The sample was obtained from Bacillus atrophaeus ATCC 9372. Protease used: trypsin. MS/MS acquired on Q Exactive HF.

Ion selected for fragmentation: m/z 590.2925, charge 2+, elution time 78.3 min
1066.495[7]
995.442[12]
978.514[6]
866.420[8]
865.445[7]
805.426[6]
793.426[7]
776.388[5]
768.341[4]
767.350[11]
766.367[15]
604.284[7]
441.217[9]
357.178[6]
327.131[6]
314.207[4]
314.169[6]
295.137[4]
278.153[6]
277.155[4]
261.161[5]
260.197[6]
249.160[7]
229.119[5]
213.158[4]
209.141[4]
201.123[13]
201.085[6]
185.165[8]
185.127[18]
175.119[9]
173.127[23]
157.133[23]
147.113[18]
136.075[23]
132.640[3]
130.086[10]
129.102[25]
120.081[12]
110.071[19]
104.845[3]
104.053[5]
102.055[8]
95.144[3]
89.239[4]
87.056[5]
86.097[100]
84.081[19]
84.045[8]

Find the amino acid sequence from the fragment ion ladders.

Taking the precursor at m/z 590.2925 with its charge of 2+, we get a neutral mass of 1178.570 Da.

y fragments, read from the C-terminus, starting with one water and one proton (19.018):
y1 147.113: +128.095 = K
y2 278.153: +131.040 = M
y3 441.217: +163.064 = Y
y4 604.284: +163.067 = Y
y5 767.350: +163.066 = Y
y6 866.420: +99.070 = V
y8 1066.495: +200.075 = a gap consistent with A + E
From the final y ion to the whole peptide (MH+): 113.08 = L/I

In the b series, reading runs from the N-terminus and begins at a proton (1.007):
b2 185.127: +184.120 = a gap consistent with A + L/I
b3 314.169: +129.042 = E

Between the cleavages of b 185.127 and y 1066.495, by the precursor mass: 71.04 = A

The match is the peptide IAEVYYYMK. Its calculated mass is 1178.568 Da. The masses do not tell L from I, so that choice is not read from the ladders.

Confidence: almost certain, 99%
Explained peaks: {"immonium L/I": 86.10, "y1-H2O": 129.10, "immonium Y": 136.08, "a2": 157.13, "immonium K-NH3": 84.08, "b2": 185.13, "y1": 147.11, "int(EV-CO)": 201.12, "y7": 995.44, "y5": 767.35, "y1-NH3": 130.09, "y3": 441.22, "immonium E": 102.06, "y6": 866.42, "immonium E-H2O": 84.05, "y8": 1066.50, "y4": 604.28, "y2": 278.15, "b3": 314.17, "immonium M": 104.05, "int(EV)": 229.12}